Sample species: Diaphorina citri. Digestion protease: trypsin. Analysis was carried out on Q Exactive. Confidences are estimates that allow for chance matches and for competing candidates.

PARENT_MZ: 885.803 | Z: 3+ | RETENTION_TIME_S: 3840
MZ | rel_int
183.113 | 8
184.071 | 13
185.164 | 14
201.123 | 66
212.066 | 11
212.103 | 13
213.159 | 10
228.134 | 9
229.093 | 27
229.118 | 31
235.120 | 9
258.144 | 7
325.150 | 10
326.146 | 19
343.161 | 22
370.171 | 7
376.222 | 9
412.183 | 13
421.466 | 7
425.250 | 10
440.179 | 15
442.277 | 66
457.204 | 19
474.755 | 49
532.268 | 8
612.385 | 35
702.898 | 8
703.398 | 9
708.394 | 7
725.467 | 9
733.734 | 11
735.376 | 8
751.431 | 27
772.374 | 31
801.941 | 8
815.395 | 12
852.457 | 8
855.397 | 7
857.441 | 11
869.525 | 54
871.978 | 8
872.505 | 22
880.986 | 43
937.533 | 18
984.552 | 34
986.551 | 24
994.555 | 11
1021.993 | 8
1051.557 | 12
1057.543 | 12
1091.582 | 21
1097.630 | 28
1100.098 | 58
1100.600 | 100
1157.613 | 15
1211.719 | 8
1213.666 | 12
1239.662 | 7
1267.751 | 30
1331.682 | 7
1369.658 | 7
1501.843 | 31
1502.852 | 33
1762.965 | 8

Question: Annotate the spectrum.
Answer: 442.28 = y4 | 612.39 = y6 | 725.47 = y7 | 869.53 = y9 | 984.55 = y10 | 1097.63 = y11 | 1267.75 = y13 | 702.90 = y14^2+ | 1501.84 = y15 | 751.43 = y15^2+ | 801.94 = y16^2+ | 880.99 = y18^2+ | 937.53 = y19^2+ | 994.56 = y20^2+ | 1051.56 = y21^2+ | 1100.10 = y22^2+ | 229.12 = b2 | 343.16 = b3 | 457.20 = b4 | 425.25 = y4-NH3 | 871.98 = y18-H2O^2+ | 1091.58 = y22-NH3^2+ | 325.15 = b3-H2O | 440.18 = b4-NH3 | 201.12 = a2 | 212.10 = int. NP | 228.13 = int. LN | 229.09 = int. NN | 235.12 = int. PH | 258.14 = int. GSI | 326.15 = int. NNP | 703.40 = y14^2+ isotope | 1100.60 = y22^2+ isotope | 1502.85 = y15 isotope

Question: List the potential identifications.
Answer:
#1 DLNNPNNLGTTPHGLIDGSIGIPGLR (almost certain, 99%)

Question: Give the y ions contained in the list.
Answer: y4, y6, y7, y9, y10, y11, y13, y14, y15, y16, y18, y19, y20, y21 and y22.